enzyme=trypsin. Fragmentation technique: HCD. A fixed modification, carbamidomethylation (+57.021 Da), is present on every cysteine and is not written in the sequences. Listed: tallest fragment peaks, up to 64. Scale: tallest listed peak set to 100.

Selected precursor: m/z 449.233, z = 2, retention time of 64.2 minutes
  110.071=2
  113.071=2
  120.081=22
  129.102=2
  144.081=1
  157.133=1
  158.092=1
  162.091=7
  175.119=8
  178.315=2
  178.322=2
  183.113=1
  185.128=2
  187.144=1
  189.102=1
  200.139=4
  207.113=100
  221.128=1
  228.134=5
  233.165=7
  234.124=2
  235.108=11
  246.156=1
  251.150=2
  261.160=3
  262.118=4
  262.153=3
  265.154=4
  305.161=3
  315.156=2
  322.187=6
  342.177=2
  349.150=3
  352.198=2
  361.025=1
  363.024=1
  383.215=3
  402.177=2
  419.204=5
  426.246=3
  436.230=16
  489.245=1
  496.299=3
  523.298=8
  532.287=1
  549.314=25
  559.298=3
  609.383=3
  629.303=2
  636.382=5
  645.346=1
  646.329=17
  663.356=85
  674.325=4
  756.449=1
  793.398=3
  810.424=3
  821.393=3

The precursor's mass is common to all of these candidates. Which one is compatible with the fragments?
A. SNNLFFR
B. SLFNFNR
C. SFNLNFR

Option C. Ion types: b and y; matched: 3 for A, 3 for B and 8 for C.

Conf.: very high
Marked peaks: y1+ (175.119) | y2+ (322.187) | y3+ (436.230) | y4+ (549.314) | y5+ (663.356) | y6+ (810.424) | b2+ (235.108) | b3+ (349.150) | y1-NH3+ (158.092) | y2-NH3+ (305.161) | y3-NH3+ (419.204) | y4-NH3+ (532.287) | y5-NH3+ (646.329) | y6-NH3+ (793.398) | a2+ (207.113) | int(NL-CO) (200.139) | int(NL) (228.134) | int(FN-CO) (234.124) | int(FN) (262.118) | int(NLN) (342.177) | int(FNLN) (489.245) | imm(F) (120.081)
Likely interfering peptide: TLHLTEGGQTFLIHAR, 4+, precursor 449.25. Ions: y2+ (246.156) | b3+ (352.198) | y3+ (383.215) | y4+ (496.299) | y5+ (609.383) | y6+ (756.449)